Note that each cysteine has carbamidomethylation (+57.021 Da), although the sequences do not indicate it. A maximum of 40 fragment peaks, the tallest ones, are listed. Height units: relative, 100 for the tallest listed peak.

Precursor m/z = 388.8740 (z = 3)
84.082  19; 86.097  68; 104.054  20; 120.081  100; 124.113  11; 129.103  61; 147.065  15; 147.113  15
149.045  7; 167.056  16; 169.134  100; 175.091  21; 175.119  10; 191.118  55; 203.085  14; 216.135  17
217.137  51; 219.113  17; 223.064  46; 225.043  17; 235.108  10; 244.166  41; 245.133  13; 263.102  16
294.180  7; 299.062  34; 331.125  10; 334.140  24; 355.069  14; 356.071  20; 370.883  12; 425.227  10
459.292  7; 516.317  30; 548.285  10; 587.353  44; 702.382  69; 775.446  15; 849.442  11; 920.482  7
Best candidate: LMAFDAGSKPK
Confidence in the match: 99%
Chemical formula: C52H85N13O15S | Explained intensity: 70% | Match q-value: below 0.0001 | Order not shown by the fragments: L1-M2, S8-K9
Peak annotations:
- K-NH3 immonium, 84.082
- L/I immonium, 86.097
- M immonium, 104.054
- F immonium, 120.081
- y(1)-H2O, 129.103
- y(1), 147.113
- int(MA-CO), 175.091
- int(AF-CO), 191.118
- int(MA), 203.085
- int(SK), 216.135
- a(2), 217.137
- int(AF), 219.113
- int(FD-CO), 235.108
- y(2), 244.166
- b(2), 245.133
- int(FD), 263.102
- y(6)^2+, 294.180
- int(DAGS), 331.125
- int(AFD), 334.140
- y(8)^2+, 425.227
- y(4), 459.292
- y(5), 516.317
- y(6), 587.353
- y(7), 702.382
- y(8), 849.442
- y(9), 920.482

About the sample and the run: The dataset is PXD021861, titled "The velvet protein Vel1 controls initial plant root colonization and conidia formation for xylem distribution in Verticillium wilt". The sample was sourced from Verticillium dahliae JR2. Sample details: strain: JR2; material: mycelium; medium: potato dextrose medium; time: 72 h growth; extract: GFP-Trap affinity pull-down. enzyme=trypsin. Instrument used: Q Exactive HF. The peak lists were processed by MaxQuant, which moves fragments of known charge to their 1+ m/z.